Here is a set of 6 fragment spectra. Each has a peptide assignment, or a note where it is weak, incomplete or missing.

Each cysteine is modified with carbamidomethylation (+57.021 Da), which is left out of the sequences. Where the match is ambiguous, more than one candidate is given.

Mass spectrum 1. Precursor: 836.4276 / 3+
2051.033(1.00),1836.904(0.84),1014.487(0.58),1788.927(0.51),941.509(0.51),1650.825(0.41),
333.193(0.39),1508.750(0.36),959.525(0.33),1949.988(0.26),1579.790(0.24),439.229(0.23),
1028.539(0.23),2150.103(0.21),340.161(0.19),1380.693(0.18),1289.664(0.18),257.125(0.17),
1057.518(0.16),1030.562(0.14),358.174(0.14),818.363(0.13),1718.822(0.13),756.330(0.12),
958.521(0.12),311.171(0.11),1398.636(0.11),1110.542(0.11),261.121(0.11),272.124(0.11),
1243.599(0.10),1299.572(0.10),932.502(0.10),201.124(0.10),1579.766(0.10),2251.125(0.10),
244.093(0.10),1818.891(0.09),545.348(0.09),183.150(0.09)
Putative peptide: AGQTVTIWAAGAGGTHSPPSDLVWK
ID confidence: 99%
Next best: none in contention
Modifications: none | Molecular formula: C113H171N31O34 | Calculated monoisotopic mass: 2506.2605 Da | Protein: Lamin A (lmna, B3DKC5) | Order not fixed by the main ion series: A1-Q3, G11-A12, G13-H16, P18-D21, L22-V23, W24-K25
Fragment assignments: {"internal TV": 201.124, "b3": 257.125, "y2": 333.193, "b4-H2O": 340.161, "b4": 358.174, "b5-H2O": 439.229, "y4": 545.348, "y8": 941.509, "y9": 1028.539, "y13": 1380.693, "y15": 1508.750, "y16": 1579.790, "y17": 1650.825, "y18-H2O": 1818.891, "y18": 1836.904, "y19": 1949.988, "y20": 2051.033, "y21": 2150.103}

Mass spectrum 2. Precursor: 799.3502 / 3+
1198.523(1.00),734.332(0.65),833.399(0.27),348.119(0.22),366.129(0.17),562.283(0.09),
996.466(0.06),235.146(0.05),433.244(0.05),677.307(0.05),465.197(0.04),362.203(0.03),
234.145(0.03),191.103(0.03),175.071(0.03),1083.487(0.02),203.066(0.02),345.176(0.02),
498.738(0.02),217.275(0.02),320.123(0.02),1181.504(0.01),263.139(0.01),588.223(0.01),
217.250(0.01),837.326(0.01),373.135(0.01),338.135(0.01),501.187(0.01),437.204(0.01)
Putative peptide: QEQM(ox)QHRPMGDMM(ox)LHQGGPR
ID confidence: 10%
Next best: QEQMQHRPMGDM(ox)M(ox)LHQGGPR (10%); QEQM(ox)QHRPMGDM(ox)MLHQGGPR (10%); QEQMQHRPM(ox)GDMM(ox)LHQGGPR (10%)
Same sequence; the site is what is uncertain.
Fragment assignments for the first candidate: {"precursor(2+)": 1198.523}

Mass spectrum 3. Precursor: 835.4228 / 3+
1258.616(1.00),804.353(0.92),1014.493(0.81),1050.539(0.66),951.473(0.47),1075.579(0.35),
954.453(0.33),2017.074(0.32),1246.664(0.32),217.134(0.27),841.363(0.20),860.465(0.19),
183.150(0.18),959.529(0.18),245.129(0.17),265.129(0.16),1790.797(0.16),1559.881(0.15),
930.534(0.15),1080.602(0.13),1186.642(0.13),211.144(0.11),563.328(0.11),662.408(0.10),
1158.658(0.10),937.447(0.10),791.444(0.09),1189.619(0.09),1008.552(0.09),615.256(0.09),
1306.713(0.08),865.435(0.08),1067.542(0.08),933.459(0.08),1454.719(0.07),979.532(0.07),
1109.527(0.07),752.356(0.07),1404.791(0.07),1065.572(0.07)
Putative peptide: AVVHGVVECVPVPFPIPIDDGCK
ID confidence: 90%
Next best: none in contention
Modifications: only the fixed ones | Molecular formula: C113H178N28O32S2 | Calculated monoisotopic mass: 2503.2603 Da | Protein: NPC intracellular cholesterol transporter 2 (npc2.2, B3DFW4) | Order not fixed by the main ion series: A1-V6, P11-V12, P13-F14, P15-I16, P17-K23
Fragment assignments: {"internal PI-CO": 183.150, "internal PI": 211.144, "internal PF-CO": 217.134, "internal PF": 245.129, "b6": 563.328, "b7": 662.408, "b8": 791.444, "y7": 804.353, "b9-H2O": 933.459, "b9": 951.473, "y9": 1014.493, "b10": 1050.539, "y20-NH3(2+)": 1109.527, "b12": 1246.664, "y11": 1258.616, "y13": 1454.719}

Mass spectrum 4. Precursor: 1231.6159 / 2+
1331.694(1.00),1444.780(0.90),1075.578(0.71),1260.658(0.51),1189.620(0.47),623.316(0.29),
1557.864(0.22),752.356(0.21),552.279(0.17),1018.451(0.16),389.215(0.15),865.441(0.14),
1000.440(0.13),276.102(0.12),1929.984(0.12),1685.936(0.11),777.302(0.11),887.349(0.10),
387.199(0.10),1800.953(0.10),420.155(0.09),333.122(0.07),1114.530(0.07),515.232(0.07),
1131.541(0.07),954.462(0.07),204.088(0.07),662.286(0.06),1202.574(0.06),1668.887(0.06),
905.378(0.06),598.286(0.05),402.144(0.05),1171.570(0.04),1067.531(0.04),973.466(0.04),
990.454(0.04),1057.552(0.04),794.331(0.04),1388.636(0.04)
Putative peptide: M(ox)QGSLEDQIIAANPLLEAYGNAK
ID confidence: 99%
Next best: none in contention
Modifications: oxidation on M1 | Molecular formula: C106H172N28O37S | Calculated monoisotopic mass: 2461.2159 Da | Order not fixed by the main ion series: M1-Q2, P14-L15, G20-K23
Fragment assignments: {"b2": 276.102, "b3": 333.122, "y4": 389.215, "b4-H2O": 402.144, "b4": 420.155, "b5-H2O": 515.232, "y5": 552.279, "b6-CH4SO": 598.286, "y6": 623.316, "b6": 662.286, "y7": 752.356, "b7": 777.302, "y8": 865.441, "b8-H2O": 887.349, "b8": 905.378, "a9": 990.454, "b9-H2O": 1000.440, "b9": 1018.451, "b10-CH4SO": 1067.531, "y10": 1075.578, "b10": 1131.541, "y11": 1189.620, "b11": 1202.574, "y12": 1260.658, "y13": 1331.694, "y14": 1444.780, "y15": 1557.864, "y16-NH3": 1668.887, "y16": 1685.936, "y17": 1800.953, "y18": 1929.984}

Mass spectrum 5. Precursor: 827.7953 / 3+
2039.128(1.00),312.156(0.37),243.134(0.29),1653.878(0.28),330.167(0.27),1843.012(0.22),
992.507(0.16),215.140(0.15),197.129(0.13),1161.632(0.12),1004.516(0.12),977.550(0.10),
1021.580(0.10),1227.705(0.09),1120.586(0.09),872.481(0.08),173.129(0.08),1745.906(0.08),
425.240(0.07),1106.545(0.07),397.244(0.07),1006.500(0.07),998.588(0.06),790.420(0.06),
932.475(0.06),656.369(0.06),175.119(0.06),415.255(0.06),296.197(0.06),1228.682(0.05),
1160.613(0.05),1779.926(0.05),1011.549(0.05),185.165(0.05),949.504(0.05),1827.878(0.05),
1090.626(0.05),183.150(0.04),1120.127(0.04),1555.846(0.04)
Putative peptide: LESIPVVSTSLQHLYLQANQIK
ID confidence: 90%
Next best: none in contention
Modifications: none | Molecular formula: C112H185N29O34 | Calculated monoisotopic mass: 2480.3639 Da | Protein: Fibromodulin (fmoda, Q4V9E0) | Order not fixed by the main ion series: L1-E2, P5-V6, S8-T9, S10-H13, Y15-K22
Fragment assignments: {"internal PV": 197.129, "a2": 215.140, "b2": 243.134, "internal PVV": 296.197, "b3-H2O": 312.156, "b3": 330.167, "internal SIPV": 397.244, "b4-H2O": 425.240, "y15(2+)": 872.481, "y8": 977.550, "y18-NH3(2+)": 1011.549, "y9": 1090.626, "y20(2+)": 1120.127, "y13": 1555.846, "y16": 1843.012, "y18": 2039.128}

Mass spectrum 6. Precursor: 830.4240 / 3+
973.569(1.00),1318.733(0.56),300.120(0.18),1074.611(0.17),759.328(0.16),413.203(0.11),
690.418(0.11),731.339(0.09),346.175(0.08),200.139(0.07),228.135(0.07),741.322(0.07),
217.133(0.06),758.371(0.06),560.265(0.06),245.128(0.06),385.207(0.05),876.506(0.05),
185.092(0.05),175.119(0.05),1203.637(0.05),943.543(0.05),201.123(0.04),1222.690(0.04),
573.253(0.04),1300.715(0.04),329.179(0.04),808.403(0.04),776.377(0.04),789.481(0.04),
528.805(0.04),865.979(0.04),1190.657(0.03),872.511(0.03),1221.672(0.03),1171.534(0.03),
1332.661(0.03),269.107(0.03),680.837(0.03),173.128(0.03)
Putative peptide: WSDEAGIPSDLPFTPSVSTIITR
ID confidence: 90%
Next best: none in contention
Modifications: none | Molecular formula: C112H173N27O37 | Calculated monoisotopic mass: 2488.2486 Da | Protein: Uncharacterized protein isoform X1 (LOC100001114, A0AC58ISR3) | Order not fixed by the main ion series: W1-I7, P8-L11, S18-T22
Fragment assignments: {"y1": 175.119, "internal PS": 185.092, "internal PF-CO": 217.133, "internal PF": 245.128, "internal PSD": 300.120, "internal PFT": 346.175, "internal TPSV": 385.207, "internal IPSD": 413.203, "y10-H2O(2+)": 528.805, "y6": 690.418, "a7": 731.339, "b7-H2O": 741.322, "b7": 759.328, "y7": 789.481, "y16(2+)": 865.979, "y8": 876.506, "y9": 973.569, "y10": 1074.611, "b11": 1171.534, "y11": 1221.672, "y12-H2O": 1300.715, "y12": 1318.733}

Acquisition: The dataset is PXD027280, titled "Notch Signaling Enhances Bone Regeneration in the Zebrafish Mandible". The sample was taken from Danio rerio. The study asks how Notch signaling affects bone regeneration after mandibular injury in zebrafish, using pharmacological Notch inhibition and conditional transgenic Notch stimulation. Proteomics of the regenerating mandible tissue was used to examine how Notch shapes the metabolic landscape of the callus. Cleaved with trypsin. Measured on Q Exactive HF. Where isotope peaks gave a fragment's charge, it was converted to its singly charged m/z.